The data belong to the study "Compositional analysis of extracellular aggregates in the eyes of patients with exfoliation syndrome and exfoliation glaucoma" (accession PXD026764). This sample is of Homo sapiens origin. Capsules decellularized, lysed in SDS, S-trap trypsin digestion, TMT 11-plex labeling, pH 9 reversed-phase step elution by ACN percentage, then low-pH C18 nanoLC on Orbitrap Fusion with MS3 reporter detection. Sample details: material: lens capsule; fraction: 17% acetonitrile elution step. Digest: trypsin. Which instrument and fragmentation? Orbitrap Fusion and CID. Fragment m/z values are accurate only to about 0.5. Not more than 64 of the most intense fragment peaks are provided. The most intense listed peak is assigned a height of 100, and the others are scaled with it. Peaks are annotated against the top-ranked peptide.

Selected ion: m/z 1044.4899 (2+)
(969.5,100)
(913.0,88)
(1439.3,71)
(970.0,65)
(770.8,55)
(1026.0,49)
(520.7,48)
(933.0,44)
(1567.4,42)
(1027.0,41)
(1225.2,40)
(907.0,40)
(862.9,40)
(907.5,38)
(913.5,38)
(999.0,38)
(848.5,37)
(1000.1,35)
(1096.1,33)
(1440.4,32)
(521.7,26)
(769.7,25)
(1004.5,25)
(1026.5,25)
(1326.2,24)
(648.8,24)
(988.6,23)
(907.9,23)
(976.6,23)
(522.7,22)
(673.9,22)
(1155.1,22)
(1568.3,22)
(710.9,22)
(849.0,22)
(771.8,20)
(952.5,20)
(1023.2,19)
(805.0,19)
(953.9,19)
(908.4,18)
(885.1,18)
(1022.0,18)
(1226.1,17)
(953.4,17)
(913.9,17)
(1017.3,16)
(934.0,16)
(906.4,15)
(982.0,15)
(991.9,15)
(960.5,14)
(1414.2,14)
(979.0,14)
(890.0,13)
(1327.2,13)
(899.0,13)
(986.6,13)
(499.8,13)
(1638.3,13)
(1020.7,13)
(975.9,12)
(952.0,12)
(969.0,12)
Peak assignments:
* 648.8 = y5
* 1155.1 = y9
* 1414.2 = y11 +MQ
* 673.9 = b4
* 805.0 = b5 +M
* 933.0 = b6 +Q
* 1096.1 = b7 +Y
* 1225.2 = b8 +E
* 1326.2 = b9 +T
* 1439.3 = b10 +L
* 1567.4 = b11 +Q
* 1638.3 = y13-H2O
* 934.0 = b6 iso1
* 1226.1 = b8 iso1
* 1327.2 = b9 iso1
* 1440.4 = b10 iso1
* 1568.3 = b11 iso1
Best match: [+229.1629]-SDLEMQYETLQEELM
Confidence in the match: confident
Modifications: a TMT 6/10/11-plex tag on the N-terminus | Theoretical neutral mass: 2086.9642 Da | Precursor error: +0.5 ppm | Bond coverage: 8 of 14 | Source protein: Keratin, type I cytoskeletal 9 (KRT9, P35527) | Protein positions: 272-286 | Protein's organism: Homo sapiens | Precursor neutral mass: 2086.965 Da | Peptide ends: one end was not made by the enzyme